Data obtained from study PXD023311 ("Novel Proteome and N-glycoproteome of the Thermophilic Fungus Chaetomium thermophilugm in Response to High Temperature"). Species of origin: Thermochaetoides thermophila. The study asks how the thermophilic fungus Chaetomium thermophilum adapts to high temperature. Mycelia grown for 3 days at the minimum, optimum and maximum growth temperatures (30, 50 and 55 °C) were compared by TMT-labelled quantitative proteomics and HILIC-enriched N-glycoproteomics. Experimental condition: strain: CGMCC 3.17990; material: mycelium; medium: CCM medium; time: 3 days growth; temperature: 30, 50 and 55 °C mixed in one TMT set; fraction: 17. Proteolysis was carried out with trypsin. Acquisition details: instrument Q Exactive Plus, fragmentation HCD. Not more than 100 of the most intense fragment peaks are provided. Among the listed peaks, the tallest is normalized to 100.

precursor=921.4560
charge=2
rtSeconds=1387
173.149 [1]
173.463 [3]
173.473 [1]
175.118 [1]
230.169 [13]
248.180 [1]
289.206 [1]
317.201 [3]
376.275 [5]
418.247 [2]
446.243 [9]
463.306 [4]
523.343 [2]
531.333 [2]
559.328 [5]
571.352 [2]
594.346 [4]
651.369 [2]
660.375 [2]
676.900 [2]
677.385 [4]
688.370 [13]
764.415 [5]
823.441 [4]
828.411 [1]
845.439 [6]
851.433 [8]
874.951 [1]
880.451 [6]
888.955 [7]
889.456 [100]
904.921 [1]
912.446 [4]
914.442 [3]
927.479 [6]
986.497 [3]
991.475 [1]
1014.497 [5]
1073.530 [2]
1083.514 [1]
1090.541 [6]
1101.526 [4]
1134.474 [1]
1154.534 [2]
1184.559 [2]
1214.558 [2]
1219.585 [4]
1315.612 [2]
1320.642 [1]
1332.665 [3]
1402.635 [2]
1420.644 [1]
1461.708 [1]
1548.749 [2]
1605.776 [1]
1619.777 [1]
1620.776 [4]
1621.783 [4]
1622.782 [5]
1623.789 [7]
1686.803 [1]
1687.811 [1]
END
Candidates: {"(+229.16)-SELEYYSM(+15.99)MSK(+229.16)": "75%", "(+229.16)-SELEYYSMM(+15.99)SK(+229.16)": "20%"}
The fragments leave the site open.
Protein: 60S ribosomal protein l30-like protein (CTHT_0063820, G0SEI0) | Measured neutral mass: 1840.897 Da
Peak labels (best match): 376.275 y1 | 463.306 y2 | 594.346 y3 | 828.411 y5 | 991.475 y6 | 1154.534 y7 | 317.201 b1 | 446.243 b2 | 559.328 b3 | 688.370 b4 | 851.433 b5 | 1014.497 b6 | 1101.526 b7 | 677.385 y4-CH4SO | 764.415 y5-CH4SO | 927.479 y6-CH4SO | 1090.541 y7-CH4SO | 1219.585 y8-CH4SO | 1332.665 y9-CH4SO | 1461.708 y10-CH4SO | 1083.514 b7-H2O | 1184.559 b8-CH4SO | 1315.612 b9-CH4SO | 1402.635 b10-CH4SO | 289.206 a1 | 418.247 a2 | 531.333 a3 | 660.375 a4 | 823.441 a5 | 986.497 a6 | 1073.530 a7 | 889.456 precursor-CH4SO²⁺ | 912.446 precursor-H2O²⁺ | 230.169 tag ion